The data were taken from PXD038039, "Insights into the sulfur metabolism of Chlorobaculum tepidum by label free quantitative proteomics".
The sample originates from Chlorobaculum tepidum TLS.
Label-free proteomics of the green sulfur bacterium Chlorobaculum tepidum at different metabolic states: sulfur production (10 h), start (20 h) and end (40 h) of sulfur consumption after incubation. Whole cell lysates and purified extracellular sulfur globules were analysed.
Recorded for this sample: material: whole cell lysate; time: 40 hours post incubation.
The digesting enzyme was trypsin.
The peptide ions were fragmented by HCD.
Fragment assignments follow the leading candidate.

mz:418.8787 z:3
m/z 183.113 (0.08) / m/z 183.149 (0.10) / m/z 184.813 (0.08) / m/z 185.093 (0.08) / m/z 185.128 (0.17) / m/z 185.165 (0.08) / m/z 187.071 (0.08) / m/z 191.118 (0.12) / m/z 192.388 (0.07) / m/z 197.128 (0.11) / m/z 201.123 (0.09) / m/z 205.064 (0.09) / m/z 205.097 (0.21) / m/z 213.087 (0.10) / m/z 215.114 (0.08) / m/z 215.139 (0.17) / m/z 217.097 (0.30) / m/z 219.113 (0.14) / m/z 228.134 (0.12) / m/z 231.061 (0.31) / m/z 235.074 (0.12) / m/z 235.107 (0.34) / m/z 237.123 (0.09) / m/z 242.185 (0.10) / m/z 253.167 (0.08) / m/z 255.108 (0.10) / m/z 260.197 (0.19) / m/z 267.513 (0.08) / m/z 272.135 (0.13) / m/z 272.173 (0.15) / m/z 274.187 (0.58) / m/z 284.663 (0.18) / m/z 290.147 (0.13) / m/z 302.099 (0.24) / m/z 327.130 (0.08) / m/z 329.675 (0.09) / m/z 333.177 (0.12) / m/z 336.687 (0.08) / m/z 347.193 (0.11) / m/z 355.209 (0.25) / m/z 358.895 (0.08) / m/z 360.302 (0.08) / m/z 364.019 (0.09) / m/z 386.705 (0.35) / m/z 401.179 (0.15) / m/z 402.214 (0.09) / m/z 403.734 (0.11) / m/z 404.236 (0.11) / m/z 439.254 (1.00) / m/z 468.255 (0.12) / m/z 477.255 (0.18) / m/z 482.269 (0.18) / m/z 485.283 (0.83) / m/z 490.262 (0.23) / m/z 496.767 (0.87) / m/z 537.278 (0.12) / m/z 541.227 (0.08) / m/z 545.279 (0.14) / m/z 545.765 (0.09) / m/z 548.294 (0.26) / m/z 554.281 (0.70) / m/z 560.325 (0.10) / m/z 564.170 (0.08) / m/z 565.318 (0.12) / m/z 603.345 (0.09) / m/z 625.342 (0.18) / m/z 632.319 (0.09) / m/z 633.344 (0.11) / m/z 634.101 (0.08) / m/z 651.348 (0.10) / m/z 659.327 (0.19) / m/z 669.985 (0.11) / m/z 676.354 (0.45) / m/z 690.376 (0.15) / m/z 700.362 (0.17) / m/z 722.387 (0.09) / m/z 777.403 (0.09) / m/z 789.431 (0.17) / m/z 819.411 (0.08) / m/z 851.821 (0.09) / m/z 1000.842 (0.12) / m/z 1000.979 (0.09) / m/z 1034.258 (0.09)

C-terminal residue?
It is arginine (R).

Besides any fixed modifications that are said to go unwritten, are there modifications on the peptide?
None.

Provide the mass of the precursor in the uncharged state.
M = (m/z − 1.00728) × 3 = 1253.614 Da.

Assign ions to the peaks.
565.318,y4
347.193,y5(2+)
403.734,y6(2+)
439.254,y7(2+)
496.767,y8(2+)
554.281,y9(2+)
477.255,y3-17
548.294,y4-17
676.354,y5-17
789.431,y6-17
545.279,y9-18(2+)
545.765,y9-17(2+)
235.107,a2
302.099,DDA internal
404.236,y6(2+) M+1

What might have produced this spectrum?
FDDAIQAYRR, probability 0.99